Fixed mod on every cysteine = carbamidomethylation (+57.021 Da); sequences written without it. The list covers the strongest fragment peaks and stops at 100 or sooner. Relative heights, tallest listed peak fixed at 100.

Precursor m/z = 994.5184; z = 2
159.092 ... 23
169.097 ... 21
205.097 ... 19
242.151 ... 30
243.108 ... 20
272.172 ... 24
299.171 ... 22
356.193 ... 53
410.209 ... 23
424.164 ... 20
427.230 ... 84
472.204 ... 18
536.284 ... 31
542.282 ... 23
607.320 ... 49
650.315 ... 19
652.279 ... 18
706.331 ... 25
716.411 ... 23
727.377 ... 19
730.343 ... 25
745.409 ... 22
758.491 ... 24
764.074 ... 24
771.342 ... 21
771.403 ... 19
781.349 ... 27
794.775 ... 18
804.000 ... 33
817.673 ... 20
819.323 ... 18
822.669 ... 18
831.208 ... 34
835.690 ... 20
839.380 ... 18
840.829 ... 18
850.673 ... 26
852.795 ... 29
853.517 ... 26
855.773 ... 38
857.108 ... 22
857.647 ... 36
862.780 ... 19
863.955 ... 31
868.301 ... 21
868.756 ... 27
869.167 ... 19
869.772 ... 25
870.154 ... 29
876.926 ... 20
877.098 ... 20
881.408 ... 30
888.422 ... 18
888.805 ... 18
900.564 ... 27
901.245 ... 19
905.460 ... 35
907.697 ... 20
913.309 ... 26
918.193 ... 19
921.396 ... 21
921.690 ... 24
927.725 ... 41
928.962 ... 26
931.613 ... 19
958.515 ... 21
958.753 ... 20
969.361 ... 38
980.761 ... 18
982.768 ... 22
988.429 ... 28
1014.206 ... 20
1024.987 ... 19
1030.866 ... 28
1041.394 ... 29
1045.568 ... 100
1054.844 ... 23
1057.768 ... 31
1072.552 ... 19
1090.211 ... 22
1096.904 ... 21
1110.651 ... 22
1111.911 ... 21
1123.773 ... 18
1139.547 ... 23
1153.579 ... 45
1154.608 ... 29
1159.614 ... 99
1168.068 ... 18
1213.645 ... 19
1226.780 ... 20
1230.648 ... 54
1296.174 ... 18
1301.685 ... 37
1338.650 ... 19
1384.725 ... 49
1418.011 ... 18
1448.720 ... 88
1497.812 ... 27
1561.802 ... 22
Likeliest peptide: IQNAIM[+15.9949]AANPVLEAFGNAK (99%)
Elemental formula: C87H142N24O27S
Calculated monoisotopic mass: 1987.0197 Da
Mass error: +1.3 ppm
Matched intensity: 29%
Bond coverage: 10 of 18
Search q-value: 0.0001
Precursor neutral mass: 1987.022 Da
Labelled peaks:
m/z 536.284: y5
m/z 607.320: y6
m/z 1045.568: y10
m/z 1159.614: y11
m/z 1230.648: y12
m/z 1301.685: y13
m/z 1448.720: y14
m/z 1561.802: y15
m/z 242.151: b2
m/z 356.193: b3
m/z 427.230: b4
m/z 1384.725: y14-CH4SO
m/z 1497.812: y15-CH4SO
m/z 928.962: y18-H2O++
m/z 243.108: GNA internal
m/z 299.171: NAI internal

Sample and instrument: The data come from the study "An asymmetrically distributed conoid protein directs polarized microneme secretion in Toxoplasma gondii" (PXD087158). The sample was sourced from Toxoplasma gondii ME49. Proximity-labelling proteomics in Toxoplasma gondii to map protein neighbourhoods of the inner conoid. CF5-TurboID samples were compared with cytosolic TurboID controls, and N- and C-terminal ICAT TurboID fusions were compared with matching controls, with two to three biological replicates each. Sample conditions: extract: streptavidin enrichment of biotinylated proteins, in-gel tryptic digest. Peptides were produced with trypsin as the protease.